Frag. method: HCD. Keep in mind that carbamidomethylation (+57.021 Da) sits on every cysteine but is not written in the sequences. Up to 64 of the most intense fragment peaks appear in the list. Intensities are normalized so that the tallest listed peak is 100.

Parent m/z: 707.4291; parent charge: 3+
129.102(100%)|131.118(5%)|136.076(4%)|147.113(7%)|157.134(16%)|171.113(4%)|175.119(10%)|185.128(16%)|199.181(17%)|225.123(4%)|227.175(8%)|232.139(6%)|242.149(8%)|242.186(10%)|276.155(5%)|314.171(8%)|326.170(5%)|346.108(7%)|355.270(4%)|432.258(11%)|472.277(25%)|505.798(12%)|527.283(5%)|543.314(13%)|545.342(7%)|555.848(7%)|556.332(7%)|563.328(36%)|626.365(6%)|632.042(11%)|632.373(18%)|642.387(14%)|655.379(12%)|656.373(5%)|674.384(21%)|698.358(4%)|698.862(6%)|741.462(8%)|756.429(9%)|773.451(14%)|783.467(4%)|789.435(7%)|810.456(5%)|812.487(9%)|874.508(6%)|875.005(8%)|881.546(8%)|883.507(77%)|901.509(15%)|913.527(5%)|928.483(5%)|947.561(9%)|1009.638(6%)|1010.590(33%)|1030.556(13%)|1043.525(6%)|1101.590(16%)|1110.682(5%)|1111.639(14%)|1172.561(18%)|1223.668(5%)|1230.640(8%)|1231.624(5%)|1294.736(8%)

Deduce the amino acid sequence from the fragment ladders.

Charge 3+ and m/z 707.4291 put the neutral mass of the precursor at 2119.265 Da.

y series, read from the C-terminus, starting from water plus a proton (19.018):
y1 147.113: +128.095 = K
y2 276.155: +129.042 = E
y4 472.277: +196.122 = tentatively P + V, order unknown
y5 543.314: +71.037 = A
y6 642.387: +99.073 = V
y7 741.462: +99.075 = V
y8 812.487: +71.025 = A
y9 913.527: +101.040 = T
y10 1010.590: +97.063 = P
y11 1111.639: +101.049 = T
The last y ion falls 1008.63 short of MH+, which corresponds to a gap (residues unknown)

b series read N-terminus first; origin at a proton (1.007):
b2 227.175: +226.168 = a gap consistent with L/I + L/I
b3 355.270: +128.095 = K
b ion 881.546: +526.276 = a gap (residues unknown)
b ion 1009.638: +128.092 = K
b ion 1110.682: +101.044 = T

The steps fix {226.168}K{526.276}KTPTAVVA{196.122}EK, where a mass stands for residues that they leave open.

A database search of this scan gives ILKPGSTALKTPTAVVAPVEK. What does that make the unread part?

Gap 226.168 -> IL (226.168)
Gap 526.276 -> PGSTAL (526.275)
Gap 196.122 -> PV (196.121)
Whole peptide: calculated 2119.262 Da, measured 2119.265.

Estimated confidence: near certain
Peak assignments: y1 147.113, y2 276.155, y4 472.277, y5 543.314, y6 642.387, y7 741.462, y8 812.487, y9 913.527, y10 1010.590, y10++ 505.798, y11 1111.639, y18++ 883.507, y19++ 947.561, y19+++ 632.042, b2 227.175, b3 355.270, b9 881.546, b10 1009.638, b11 1110.682, b11++ 555.848, y1-H2O 129.102, y18-H2O++ 874.508, y18-NH3++ 875.005, a2 199.181, int(PVE) 326.170, int(PGSTAL) 527.283, y19+++ M+1 632.373
Probably co-isolated: ALEAEQVEITVGR [z=2] - y1 175.119, b2 185.128, y2 232.139, b3 314.171, y4 432.258, y5 545.342, y6 674.384, y7 773.451, y8 901.509, y9 1030.556, y10 1101.590, y11 1230.640